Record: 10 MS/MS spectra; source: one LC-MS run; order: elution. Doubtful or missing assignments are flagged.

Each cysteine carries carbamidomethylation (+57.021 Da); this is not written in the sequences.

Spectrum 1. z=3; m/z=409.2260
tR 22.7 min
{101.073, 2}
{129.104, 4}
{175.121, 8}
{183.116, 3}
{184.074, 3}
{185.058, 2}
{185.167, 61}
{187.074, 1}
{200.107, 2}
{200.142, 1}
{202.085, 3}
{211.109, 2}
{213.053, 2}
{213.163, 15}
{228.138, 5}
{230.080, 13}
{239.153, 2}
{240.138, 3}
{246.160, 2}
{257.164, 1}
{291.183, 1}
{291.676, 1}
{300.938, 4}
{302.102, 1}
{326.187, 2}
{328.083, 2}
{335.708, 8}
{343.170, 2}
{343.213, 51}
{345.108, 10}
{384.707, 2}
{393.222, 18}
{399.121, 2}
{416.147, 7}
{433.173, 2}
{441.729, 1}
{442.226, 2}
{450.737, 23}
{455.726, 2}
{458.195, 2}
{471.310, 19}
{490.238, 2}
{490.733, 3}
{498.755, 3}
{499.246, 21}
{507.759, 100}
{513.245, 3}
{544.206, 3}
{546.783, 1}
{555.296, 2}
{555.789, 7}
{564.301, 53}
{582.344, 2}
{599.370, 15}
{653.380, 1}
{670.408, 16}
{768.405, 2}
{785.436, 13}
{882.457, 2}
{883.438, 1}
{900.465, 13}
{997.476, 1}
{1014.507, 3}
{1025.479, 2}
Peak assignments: none
Rank 1: not identified

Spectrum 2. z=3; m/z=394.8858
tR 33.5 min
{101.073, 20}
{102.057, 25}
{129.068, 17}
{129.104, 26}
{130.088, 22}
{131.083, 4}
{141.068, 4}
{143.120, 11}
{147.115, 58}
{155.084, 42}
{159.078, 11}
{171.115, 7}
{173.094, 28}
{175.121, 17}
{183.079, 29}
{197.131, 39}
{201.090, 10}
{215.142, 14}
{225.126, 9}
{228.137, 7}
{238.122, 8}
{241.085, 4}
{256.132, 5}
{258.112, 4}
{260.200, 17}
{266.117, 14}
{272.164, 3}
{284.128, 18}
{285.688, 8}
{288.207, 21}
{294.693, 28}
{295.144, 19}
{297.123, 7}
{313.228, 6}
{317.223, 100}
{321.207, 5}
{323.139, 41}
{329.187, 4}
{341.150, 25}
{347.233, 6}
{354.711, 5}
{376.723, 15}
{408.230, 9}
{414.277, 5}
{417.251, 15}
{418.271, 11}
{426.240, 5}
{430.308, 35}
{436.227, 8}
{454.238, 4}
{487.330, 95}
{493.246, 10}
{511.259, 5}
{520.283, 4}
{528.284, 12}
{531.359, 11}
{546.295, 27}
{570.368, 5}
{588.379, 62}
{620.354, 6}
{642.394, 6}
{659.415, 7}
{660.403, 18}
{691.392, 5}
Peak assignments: 130.088 -> y1-17 | 143.120 -> a2 | 147.115 -> y1 | 171.115 -> b2 | 436.227 -> b4 | 520.283 -> y4
Rank 1: LGHQINPEFK (0.25); else something else (0.75)

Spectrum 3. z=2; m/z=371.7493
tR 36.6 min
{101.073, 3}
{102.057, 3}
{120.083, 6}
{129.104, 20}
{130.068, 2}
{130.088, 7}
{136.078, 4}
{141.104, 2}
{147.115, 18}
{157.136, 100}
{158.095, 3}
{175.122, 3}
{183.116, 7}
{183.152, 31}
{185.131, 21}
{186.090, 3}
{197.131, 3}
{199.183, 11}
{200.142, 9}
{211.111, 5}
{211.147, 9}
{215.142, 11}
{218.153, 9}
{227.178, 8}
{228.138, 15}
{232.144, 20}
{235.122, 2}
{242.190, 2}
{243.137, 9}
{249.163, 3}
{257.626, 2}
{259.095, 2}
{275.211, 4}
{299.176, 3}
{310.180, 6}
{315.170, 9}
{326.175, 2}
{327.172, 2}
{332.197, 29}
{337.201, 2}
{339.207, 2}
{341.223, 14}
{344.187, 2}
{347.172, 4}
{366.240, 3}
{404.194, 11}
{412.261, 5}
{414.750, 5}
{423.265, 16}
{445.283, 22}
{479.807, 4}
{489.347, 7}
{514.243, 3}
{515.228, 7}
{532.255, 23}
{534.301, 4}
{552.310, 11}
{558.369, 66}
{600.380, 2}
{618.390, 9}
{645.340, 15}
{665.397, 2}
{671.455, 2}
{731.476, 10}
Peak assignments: 129.104 -> y1-18 | 130.088 -> y1-17 | 147.115 -> y1 | 157.136 -> a2 | 158.095 -> NA-28 internal | 185.131 -> b2 | 186.090 -> NA internal | 199.183 -> IL-28 internal | 200.142 -> y2-18 | 218.153 -> y2 | 227.178 -> IL internal | 228.138 -> IN internal | 299.176 -> INA internal | 315.170 -> y3-17 | 332.197 -> y3 | 341.223 -> LIN internal | 412.261 -> LINA internal | 445.283 -> y4 | 558.369 -> y5 | 671.455 -> y6
Rank 1: AILINAK (0.98)
Monoisotopic mass: 741.4749 Da
Species: Carnobacterium maltaromaticum

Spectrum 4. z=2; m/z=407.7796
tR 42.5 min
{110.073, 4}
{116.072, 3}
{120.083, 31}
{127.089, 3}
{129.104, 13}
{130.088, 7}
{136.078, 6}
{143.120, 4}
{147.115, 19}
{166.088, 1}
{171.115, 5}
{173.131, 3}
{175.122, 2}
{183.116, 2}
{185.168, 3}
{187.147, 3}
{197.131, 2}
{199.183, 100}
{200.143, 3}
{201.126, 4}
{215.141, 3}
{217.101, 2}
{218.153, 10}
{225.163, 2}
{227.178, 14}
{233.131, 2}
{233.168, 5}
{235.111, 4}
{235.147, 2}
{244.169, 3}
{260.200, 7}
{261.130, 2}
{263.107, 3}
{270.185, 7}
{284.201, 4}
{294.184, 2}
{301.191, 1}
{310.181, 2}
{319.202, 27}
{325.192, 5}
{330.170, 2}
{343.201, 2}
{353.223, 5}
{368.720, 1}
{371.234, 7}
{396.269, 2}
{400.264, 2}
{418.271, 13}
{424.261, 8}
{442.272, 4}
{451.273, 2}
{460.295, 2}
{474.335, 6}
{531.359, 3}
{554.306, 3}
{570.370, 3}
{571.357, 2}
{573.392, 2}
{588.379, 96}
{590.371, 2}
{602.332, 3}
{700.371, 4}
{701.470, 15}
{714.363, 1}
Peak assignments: 129.104 -> y1-18 | 130.088 -> y1-17 | 143.120 -> IG-28 internal | 147.115 -> y1 | 171.115 -> IG internal | 199.183 -> a2 | 200.143 -> y2-18 | 201.126 -> y2-17 | 218.153 -> y2 | 227.178 -> b2 | 270.185 -> GIV internal | 284.201 -> b3 | 301.191 -> y3-18 | 319.202 -> y3 | 371.234 -> GIVT internal | 400.264 -> y4-18 | 418.271 -> y4 | 531.359 -> y5 | 570.370 -> y6-18 | 571.357 -> y6-17 | 588.379 -> y6 | 701.470 -> y7
Rank 1: LIGIVTAK (0.95)
Monoisotopic mass: 813.5324 Da

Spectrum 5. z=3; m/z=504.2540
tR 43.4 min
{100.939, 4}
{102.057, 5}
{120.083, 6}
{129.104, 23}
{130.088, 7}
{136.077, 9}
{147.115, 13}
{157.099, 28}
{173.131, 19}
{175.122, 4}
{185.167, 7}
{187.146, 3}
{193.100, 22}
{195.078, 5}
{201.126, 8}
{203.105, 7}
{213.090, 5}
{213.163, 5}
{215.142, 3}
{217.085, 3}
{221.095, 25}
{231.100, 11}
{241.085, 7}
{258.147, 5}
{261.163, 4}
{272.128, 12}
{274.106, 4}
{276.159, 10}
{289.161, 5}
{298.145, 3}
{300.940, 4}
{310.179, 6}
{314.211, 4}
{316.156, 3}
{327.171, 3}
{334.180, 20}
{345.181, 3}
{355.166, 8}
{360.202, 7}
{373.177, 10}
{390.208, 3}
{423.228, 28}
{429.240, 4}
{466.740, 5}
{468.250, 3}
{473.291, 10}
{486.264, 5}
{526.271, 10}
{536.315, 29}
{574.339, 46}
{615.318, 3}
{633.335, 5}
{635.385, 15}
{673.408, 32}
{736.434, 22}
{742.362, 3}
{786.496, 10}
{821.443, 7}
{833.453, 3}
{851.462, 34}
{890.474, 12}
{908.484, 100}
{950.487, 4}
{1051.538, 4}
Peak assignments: none
Rank 1: no reliable match

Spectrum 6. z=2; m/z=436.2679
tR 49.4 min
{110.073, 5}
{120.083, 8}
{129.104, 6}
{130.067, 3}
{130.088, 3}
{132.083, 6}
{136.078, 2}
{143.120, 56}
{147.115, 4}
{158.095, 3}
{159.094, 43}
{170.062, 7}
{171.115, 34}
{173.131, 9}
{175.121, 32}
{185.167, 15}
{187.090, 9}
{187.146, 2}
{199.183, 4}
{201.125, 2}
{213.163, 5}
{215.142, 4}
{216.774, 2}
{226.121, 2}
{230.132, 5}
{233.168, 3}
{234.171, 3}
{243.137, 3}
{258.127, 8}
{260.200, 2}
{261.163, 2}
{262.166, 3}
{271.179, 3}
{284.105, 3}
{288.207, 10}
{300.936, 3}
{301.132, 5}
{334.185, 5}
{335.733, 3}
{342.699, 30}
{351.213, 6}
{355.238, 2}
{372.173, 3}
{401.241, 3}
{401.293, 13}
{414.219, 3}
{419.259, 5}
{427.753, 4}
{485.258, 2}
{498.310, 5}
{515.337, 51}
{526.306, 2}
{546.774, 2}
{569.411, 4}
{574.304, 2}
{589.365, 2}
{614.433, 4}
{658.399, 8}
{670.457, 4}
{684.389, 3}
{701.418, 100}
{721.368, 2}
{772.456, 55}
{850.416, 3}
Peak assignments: 110.073 -> imm(H) | 136.078 -> imm(Y) | 158.095 -> y1-17 | 175.121 -> y1 | 271.179 -> y2-17 | 288.207 -> y2 | 301.132 -> b2 | 401.293 -> y3 | 427.753 -> precursor-17^2
Rank 1: YHGILIR (0.60); else something else (0.40)

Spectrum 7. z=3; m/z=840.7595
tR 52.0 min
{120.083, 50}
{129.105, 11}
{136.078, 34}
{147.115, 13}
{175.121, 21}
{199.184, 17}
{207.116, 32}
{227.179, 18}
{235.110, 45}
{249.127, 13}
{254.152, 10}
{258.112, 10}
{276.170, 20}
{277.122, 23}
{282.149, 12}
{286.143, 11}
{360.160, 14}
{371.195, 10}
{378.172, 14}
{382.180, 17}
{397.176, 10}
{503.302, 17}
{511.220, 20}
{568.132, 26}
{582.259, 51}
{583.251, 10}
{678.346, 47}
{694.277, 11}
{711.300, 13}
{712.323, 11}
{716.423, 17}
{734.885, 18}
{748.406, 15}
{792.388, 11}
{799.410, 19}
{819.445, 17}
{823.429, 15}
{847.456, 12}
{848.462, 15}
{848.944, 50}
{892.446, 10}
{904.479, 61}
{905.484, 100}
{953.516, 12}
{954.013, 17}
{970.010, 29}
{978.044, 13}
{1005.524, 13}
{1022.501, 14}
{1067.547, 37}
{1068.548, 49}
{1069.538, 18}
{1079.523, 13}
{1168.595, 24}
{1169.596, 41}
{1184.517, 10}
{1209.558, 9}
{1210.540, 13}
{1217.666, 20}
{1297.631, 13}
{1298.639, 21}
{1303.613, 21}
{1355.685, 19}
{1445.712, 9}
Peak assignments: 175.121 -> y1 | 254.152 -> a3 | 282.149 -> b3 | 286.143 -> AVD internal | 397.176 -> b4 | 511.220 -> b5 | 582.259 -> b6 | 678.346 -> y11^2 | 694.277 -> b7-17 | 711.300 -> b7 | 734.885 -> y12^2 | 792.388 -> y6 | 799.410 -> y13^2 | 848.944 -> y14^2 | 905.484 -> y15^2 | 970.010 -> y16^2 | 1005.524 -> y17^2 | 1022.501 -> y8 | 1169.596 -> y20^2 | 1355.685 -> y11
Rank 1: [Gln->pyro-Glu]-QAVDNAEIVELPHVMVHDEVHR (0.99)
Monoisotopic mass: 2519.2227 Da
Further peaks fit a co-eluting peptide: AYFETYGMNVNITR (2+, m/z 839.91): 235.110 -> b2 | 276.170 -> y2 | 382.180 -> b3 | 503.302 -> y4 | 847.456 -> y7 | 904.479 -> y8 | 1067.547 -> y9 | 1168.595 -> y10 | 1297.631 -> y11

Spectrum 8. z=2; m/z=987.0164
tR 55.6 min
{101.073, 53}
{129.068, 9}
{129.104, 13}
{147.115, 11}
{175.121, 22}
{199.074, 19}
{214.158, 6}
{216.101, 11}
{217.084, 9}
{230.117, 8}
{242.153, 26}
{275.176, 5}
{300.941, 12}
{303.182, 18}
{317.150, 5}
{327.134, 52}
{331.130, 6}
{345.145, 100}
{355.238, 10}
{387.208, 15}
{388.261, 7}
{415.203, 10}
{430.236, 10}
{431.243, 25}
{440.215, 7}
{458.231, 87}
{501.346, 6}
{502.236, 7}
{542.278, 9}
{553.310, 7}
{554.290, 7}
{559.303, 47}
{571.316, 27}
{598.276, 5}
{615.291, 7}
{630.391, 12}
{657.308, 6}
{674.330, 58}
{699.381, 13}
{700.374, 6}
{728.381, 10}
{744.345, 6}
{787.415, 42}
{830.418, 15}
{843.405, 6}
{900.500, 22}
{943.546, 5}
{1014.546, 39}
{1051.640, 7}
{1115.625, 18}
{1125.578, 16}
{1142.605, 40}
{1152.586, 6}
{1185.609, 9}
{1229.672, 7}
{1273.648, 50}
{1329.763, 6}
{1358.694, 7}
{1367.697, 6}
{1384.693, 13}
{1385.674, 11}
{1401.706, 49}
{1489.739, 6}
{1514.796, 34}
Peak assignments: 101.073 -> imm(Q) | 175.121 -> y1 | 199.074 -> b2-18 | 214.158 -> QI-28 internal | 217.084 -> b2 | 230.117 -> TQ internal | 242.153 -> QI internal | 303.182 -> y2 | 317.150 -> a3 | 327.134 -> b3-18 | 345.145 -> b3 | 355.238 -> QIL internal | 430.236 -> a4 | 431.243 -> y3 | 458.231 -> b4 | 542.278 -> y4-17 | 553.310 -> b5-18 | 554.290 -> b5-17 | 559.303 -> y4 | 571.316 -> b5 | 657.308 -> y5-17 | 674.330 -> y5 | 699.381 -> b6 | 787.415 -> y6 | 830.418 -> b7 | 900.500 -> y7 | 1014.546 -> y8 | 1125.578 -> y9-17 | 1142.605 -> y9 | 1185.609 -> b10 | 1273.648 -> y10 | 1384.693 -> y11-17 | 1401.706 -> y11 | 1514.796 -> y12
Rank 1: DTQILQMQNLLDQQQR via the M+1 peak (0.90)
Monoisotopic mass: 1970.9844 Da

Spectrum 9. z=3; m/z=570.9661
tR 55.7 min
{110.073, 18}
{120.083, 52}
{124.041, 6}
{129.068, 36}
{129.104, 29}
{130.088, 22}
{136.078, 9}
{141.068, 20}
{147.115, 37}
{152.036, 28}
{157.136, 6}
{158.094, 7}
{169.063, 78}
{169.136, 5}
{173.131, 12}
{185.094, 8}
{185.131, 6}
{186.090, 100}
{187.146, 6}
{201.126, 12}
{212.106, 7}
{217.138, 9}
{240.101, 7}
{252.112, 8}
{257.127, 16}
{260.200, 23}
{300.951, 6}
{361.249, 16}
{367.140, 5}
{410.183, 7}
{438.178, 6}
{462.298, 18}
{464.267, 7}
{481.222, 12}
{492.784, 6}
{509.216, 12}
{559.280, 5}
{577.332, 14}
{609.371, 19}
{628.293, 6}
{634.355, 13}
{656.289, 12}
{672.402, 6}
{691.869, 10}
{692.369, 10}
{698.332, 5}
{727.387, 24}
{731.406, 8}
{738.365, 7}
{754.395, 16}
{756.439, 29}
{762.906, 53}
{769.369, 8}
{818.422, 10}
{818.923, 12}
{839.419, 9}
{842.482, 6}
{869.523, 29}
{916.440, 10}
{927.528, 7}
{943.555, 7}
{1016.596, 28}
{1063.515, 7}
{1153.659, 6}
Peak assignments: none
Rank 1: no confident match

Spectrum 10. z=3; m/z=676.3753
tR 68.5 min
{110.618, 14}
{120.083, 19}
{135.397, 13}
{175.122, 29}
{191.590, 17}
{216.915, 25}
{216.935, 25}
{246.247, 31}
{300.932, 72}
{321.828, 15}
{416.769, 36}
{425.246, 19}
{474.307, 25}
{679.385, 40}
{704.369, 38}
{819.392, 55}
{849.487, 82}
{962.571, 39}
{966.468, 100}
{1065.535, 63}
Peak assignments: 120.083 -> imm(F) | 175.122 -> y1 | 425.246 -> b8^2 | 474.307 -> y4 | 679.385 -> b6 | 704.369 -> y6 | 819.392 -> y7 | 849.487 -> b8 | 962.571 -> b9 | 966.468 -> y8 | 1065.535 -> y9
Rank 1: HLSIDLLGIVFDDDSVIR (0.90)
Monoisotopic mass: 2026.0735 Da
Species: Carnobacterium maltaromaticum

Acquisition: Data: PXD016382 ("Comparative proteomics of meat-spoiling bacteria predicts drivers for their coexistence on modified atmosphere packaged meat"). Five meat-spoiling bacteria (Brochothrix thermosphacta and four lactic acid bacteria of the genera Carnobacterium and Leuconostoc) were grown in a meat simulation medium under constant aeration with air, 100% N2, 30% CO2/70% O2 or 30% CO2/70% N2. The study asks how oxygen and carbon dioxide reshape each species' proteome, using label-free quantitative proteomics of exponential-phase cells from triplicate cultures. The sample: material: bacterial cells; medium: meat simulation medium; time: exponential growth phase. Proteolysis was carried out with trypsin. The mass spectrometer used was Q Exactive HF-X, with HCD as the fragmentation method.